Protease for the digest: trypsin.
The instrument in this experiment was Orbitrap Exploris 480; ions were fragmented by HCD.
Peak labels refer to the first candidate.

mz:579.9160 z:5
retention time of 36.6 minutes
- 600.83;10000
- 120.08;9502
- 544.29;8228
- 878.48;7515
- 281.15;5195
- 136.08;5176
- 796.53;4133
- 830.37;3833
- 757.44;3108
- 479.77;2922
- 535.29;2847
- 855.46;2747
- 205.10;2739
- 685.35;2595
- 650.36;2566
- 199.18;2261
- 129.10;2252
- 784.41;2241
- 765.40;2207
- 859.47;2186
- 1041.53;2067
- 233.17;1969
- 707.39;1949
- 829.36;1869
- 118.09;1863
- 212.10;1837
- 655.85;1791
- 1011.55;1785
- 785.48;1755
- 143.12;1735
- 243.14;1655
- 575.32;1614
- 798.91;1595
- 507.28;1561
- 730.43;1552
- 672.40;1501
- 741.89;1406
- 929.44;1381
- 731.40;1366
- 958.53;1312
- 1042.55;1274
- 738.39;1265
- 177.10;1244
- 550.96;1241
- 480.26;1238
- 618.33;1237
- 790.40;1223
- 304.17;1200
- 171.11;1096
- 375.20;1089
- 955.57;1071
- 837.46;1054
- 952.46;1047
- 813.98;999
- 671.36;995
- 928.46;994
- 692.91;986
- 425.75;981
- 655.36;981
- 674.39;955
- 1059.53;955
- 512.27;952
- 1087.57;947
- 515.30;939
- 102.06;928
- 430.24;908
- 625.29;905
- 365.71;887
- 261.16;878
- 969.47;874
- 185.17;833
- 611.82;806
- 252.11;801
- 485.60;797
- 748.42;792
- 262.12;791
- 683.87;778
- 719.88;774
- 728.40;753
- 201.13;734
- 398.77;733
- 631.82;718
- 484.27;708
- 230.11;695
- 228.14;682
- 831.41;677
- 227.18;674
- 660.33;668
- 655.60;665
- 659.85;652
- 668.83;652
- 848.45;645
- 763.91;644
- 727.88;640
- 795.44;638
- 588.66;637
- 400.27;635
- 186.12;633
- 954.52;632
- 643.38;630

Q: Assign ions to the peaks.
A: 400.27 is y3, 515.30 is y4, 730.43 is y6, 365.71 is y6++, 859.47 is y7, 430.24 is y7++, 958.53 is y8, 479.77 is y8++, 1087.57 is y9, 544.29 is y9++, 600.83 is y10++, 650.36 is y11++, 707.39 is y12++, 837.46 is y14++, 795.44 is y21+++, 261.16 is b2, 375.20 is b3, 512.27 is b4, 952.46 is b8, 611.82 is b11++, 685.35 is b12++, 741.89 is b13++, 798.91 is b14++, 848.45 is b15++, 129.10 is y1-H2O, 535.29 is y9-H2O++, 790.40 is b14-NH3++, 233.17 is a2, 484.27 is a4, 102.06 is immonium E, 120.08 is immonium F

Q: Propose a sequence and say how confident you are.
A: FLNHPDDLKAAFLNVIEVESKDRPK - confident

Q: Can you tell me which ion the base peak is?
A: The peak at m/z 600.83 belongs to y10++, i.e. the last 10 residues (IEVESKDRPK), charge 2+.

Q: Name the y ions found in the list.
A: y3, y4, y6, y7, y8, y9, y10, y11, y12, y14 and y21.